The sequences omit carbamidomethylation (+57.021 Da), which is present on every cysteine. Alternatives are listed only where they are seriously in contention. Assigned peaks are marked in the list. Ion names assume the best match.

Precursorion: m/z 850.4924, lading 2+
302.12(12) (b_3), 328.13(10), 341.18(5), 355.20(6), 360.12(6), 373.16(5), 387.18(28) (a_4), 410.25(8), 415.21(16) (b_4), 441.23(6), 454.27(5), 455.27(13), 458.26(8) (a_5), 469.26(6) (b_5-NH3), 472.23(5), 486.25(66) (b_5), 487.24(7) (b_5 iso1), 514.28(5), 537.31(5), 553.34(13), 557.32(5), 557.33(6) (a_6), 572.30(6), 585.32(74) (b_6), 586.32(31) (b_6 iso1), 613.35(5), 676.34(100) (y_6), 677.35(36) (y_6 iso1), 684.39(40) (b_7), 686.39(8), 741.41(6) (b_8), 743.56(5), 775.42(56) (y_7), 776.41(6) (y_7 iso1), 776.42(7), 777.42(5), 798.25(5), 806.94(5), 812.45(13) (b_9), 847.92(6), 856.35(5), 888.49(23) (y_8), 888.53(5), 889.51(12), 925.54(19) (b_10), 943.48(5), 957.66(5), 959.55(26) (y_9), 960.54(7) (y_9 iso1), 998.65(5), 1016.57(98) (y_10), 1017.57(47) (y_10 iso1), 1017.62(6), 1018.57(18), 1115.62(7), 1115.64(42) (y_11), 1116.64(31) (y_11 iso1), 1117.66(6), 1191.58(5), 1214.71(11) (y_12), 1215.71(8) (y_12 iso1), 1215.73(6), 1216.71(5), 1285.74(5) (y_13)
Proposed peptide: VAMLAVVGALVPDFLGK
Est. probability: 99%
Modifications: none; Mass error: -2.4 ppm; Matched intensity: 77%; Bond coverage: 9 of 16; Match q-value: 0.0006; Source protein: Chloroplast light-harvesting complex I protein Lhca3 (A4QPI1); Residues the ladder does not order: V1-M3, P12-K17

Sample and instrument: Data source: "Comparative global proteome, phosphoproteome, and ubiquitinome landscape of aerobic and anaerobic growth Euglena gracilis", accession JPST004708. The sample was sourced from Euglena gracilis. Recorded for this sample: strain: NIES-48; material: cells; treatment: anaerobic (sealed, dark, no shaking, 2 days); medium: nitrogen-free modified Cramer-Myers medium pH 3.5; extract: K-epsilon-GG ubiquitin remnant peptide enrichment; method: timsTOF HT, 60 min gradient, DDA. Peptides were produced with trypsin as the protease. Fragment tolerance: 0.5 m/z.